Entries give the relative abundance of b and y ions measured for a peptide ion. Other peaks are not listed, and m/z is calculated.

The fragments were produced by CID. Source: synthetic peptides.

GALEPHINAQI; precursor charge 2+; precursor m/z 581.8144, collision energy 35
242.150(90) (b3)
260.160(40) (y2)
331.198(10) (y3)
371.193(120) (b4)
396.722(20) (y7^2)
416.719(10) (b8^2)
445.241(50) (y4)
452.238(110) (b9^2)
461.243(110) (y8^2)
468.245(70) (b5)
516.267(999) (b10^2)
517.785(230) (y9^2)
553.304(160) (y10^2)
558.325(80) (y5)
605.304(20) (b6)
695.383(10) (y6)
718.388(90) (b7)
792.436(320) (y7)
832.431(60) (b8)
903.468(170) (b9)
921.479(80) (y8)
1031.527(110) (b10)
1034.563(10) (y9)

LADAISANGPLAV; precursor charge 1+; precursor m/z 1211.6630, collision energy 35
399.260(50) (y4)
456.282(40) (y5)
484.277(20) (b5)
570.325(150) (y6)
571.309(20) (b6)
641.362(110) (y7)
642.346(30) (b7)
728.394(370) (y8)
756.389(170) (b8)
813.410(180) (b9)
841.478(60) (y9)
910.463(60) (b10)
912.515(40) (y10)
1023.547(290) (b11)
1027.542(60) (y11)
1094.584(999) (b12)
1098.579(20) (y12)

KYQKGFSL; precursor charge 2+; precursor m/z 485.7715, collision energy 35
219.134(196) (y2)
274.663(78) (b4^2)
292.166(157) (b2)
376.708(59) (b6^2)
420.224(372) (b3)
421.724(98) (y7^2)
548.319(157) (b4)
551.319(215) (y5)
605.341(39) (b5)
679.377(313) (y6)
752.409(215) (b6)
839.441(39) (b7)
842.441(999) (y7)

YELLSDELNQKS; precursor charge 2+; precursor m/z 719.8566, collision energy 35
234.145(66) (y2)
293.113(368) (b2)
359.690(131) (y6^2)
362.203(66) (y3)
406.197(381) (b3)
476.246(368) (y4)
517.262(26) (y9^2)
519.281(237) (b4)
573.804(210) (y10^2)
589.330(250) (y5)
606.313(105) (b5)
638.325(53) (y11^2)
667.335(710) (b11^2)
833.400(315) (y7)
850.383(145) (b7)
920.432(999) (y8)
963.467(342) (b8)
1033.516(421) (y9)
1077.510(105) (b9)
1146.600(342) (y10)
1205.568(302) (b10)

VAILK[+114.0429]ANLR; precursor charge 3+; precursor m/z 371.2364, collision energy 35
171.113(140) (b2)
175.119(20) (y1)
284.197(80) (b3)
288.203(30) (y2)
320.213(50) (b5^2)
355.732(10) (b6^2)
358.214(210) (y5^2)
397.281(50) (b4)
402.246(90) (y3)
414.756(250) (y6^2)
469.295(30) (b8^2)
471.298(999) (y7^2)
473.283(120) (y4)
506.817(250) (y8^2)
715.421(20) (y5)

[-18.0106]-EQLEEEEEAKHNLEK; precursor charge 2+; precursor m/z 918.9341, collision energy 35
276.155(40) (y2)
353.182(370) (b3)
389.239(130) (y3)
482.225(270) (b4)
484.762(10) (y8^2)
503.282(390) (y4)
549.283(40) (y9^2)
611.267(210) (b5)
613.804(110) (y10^2)
640.341(999) (y5)
667.797(30) (b11^2)
678.326(210) (y11^2)
724.818(410) (b12^2)
740.310(210) (b6)
742.847(190) (y12^2)
768.436(500) (y6)
781.360(190) (b13^2)
799.389(220) (y13^2)
839.473(709) (y7)
845.881(649) (b14^2)
869.352(140) (b7)
968.516(470) (y8)
998.395(130) (b8)
1069.432(60) (b9)
1097.559(519) (y9)
1226.601(440) (y10)
1334.586(20) (b11)
1355.644(260) (y11)
1448.629(210) (b12)
1484.686(80) (y12)
1561.713(250) (b13)
1690.755(80) (b14)

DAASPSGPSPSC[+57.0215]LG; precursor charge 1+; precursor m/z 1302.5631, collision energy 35
533.239(70) (y5)
717.324(100) (y7)
770.332(80) (b9)
774.345(220) (y8)
861.377(40) (y9)
954.416(40) (b11)
958.430(999) (y10)
1045.462(340) (y11)
1114.447(50) (b12)
1116.499(90) (y12)
1187.536(20) (y13)
1227.531(220) (b13)

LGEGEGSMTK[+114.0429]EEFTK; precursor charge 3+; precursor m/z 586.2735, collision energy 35
171.113(50) (b2)
248.160(30) (y2)
300.155(80) (b3)
327.161(10) (y5^2)
357.177(20) (b4)
395.229(80) (y3)
448.230(110) (y6^2)
486.219(50) (b5)
498.753(230) (y7^2)
524.271(120) (y4)
543.241(30) (b6)
552.753(30) (b10^2)
564.274(70) (y8^2)
607.790(50) (y9^2)
617.274(30) (b11^2)
630.273(30) (b7)
636.300(330) (y10^2)
653.314(180) (y5)
681.796(30) (b12^2)
700.822(50) (y11^2)
729.332(440) (y12^2)
755.330(30) (b13^2)
761.313(50) (b8)
793.854(529) (y13^2)
805.854(50) (b14^2)
822.365(999) (y14^2)
862.361(20) (b9)
895.452(60) (y6)
996.500(50) (y7)
1127.540(10) (y8)

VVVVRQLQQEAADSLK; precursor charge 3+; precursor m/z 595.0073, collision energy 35
199.144(40) (b2)
298.213(20) (b3)
397.281(20) (b4)
431.219(20) (y8^2)
462.256(70) (y4)
495.249(20) (y9^2)
525.825(40) (b9^2)
533.293(60) (y5)
604.330(50) (y6)
625.864(60) (b11^2)
661.383(20) (b12^2)
693.870(70) (y12^2)
733.373(40) (y7)
743.405(160) (y13^2)
762.412(10) (b14^2)
792.939(999) (y14^2)
794.525(40) (b7)
842.473(30) (y15^2)
861.431(70) (y8)
922.583(20) (b8)
989.490(10) (y9)

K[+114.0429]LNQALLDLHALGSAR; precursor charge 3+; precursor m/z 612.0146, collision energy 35
246.156(10) (y2)
299.669(10) (b4^2)
333.188(20) (y3)
356.229(330) (b2)
390.210(200) (y4)
391.730(50) (b6^2)
412.741(410) (y8^2)
448.272(10) (b7^2)
470.272(160) (b3)
503.294(260) (y5)
505.785(30) (b8^2)
526.796(140) (y10^2)
562.327(30) (b9^2)
574.331(939) (y6)
583.338(110) (y11^2)
598.331(50) (b4)
618.857(40) (y12^2)
630.857(80) (b10^2)
666.375(150) (b11^2)
669.368(50) (b5)
682.886(60) (y13^2)
711.390(180) (y7)
722.917(130) (b12^2)
739.907(999) (y14^2)
751.428(20) (b13^2)
782.452(80) (b6)
794.944(20) (b14^2)
796.449(120) (y15^2)
824.474(70) (y8)
830.462(20) (b15^2)
895.536(30) (b7)
939.501(70) (y9)
1010.563(130) (b8)
1052.585(40) (y10)
1123.647(40) (b9)
1165.669(20) (y11)
1236.706(10) (y12)

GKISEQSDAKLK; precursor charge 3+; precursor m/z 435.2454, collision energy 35
130.602(20) (y2^2)
147.113(30) (y1)
186.124(230) (b2)
230.168(210) (y4^2)
258.145(20) (b5^2)
260.197(50) (y2)
287.682(40) (y5^2)
299.208(110) (b3)
322.174(60) (b6^2)
331.198(110) (y6^2)
365.690(40) (b7^2)
386.240(300) (b4)
388.292(40) (y3)
395.227(160) (y7^2)
423.204(370) (b8^2)
458.722(50) (b9^2)
459.329(210) (y4)
503.264(340) (y9^2)
515.282(130) (b5)
522.770(20) (b10^2)
559.806(999) (y10^2)
574.356(200) (y5)
579.312(120) (b11^2)
643.341(80) (b6)
661.388(270) (y6)
730.373(10) (b7)
789.446(30) (y7)
845.400(50) (b8)
916.437(10) (b9)
918.489(20) (y8)

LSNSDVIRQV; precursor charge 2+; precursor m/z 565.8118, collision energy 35
201.123(80) (b2)
246.145(80) (y2)
315.166(40) (b3)
402.198(999) (b4)
443.243(90) (b8^2)
465.754(260) (y8^2)
507.272(799) (b9^2)
509.270(110) (y9^2)
515.330(659) (y4)
517.225(240) (b5)
614.398(340) (y5)
616.294(200) (b6)
729.425(450) (y6)
816.457(190) (y7)
885.479(360) (b8)
930.500(210) (y8)
1013.537(50) (b9)
1017.532(60) (y9)

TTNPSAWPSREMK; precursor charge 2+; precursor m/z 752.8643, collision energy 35
278.153(140) (y2)
317.146(40) (b3)
407.196(20) (y3)
414.198(60) (b4)
467.234(20) (y7^2)
501.230(50) (b5)
502.753(30) (y8^2)
546.269(40) (y9^2)
563.297(70) (y4)
572.267(130) (b6)
594.795(999) (y10^2)
614.291(80) (b11^2)
650.329(50) (y5)
651.817(989) (y11^2)
679.812(120) (b12^2)
702.340(150) (y12^2)
747.382(789) (y6)
758.347(20) (b7)
855.400(20) (b8)
933.461(639) (y7)
942.432(20) (b9)
1004.498(160) (y8)
1091.530(110) (y9)
1098.533(70) (b10)
1188.583(519) (y10)
1227.575(420) (b11)
1302.626(50) (y11)
1358.616(250) (b12)

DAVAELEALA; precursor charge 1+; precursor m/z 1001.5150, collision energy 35
599.304(20) (b6)
728.346(50) (b7)
799.383(310) (b8)
912.467(999) (b9)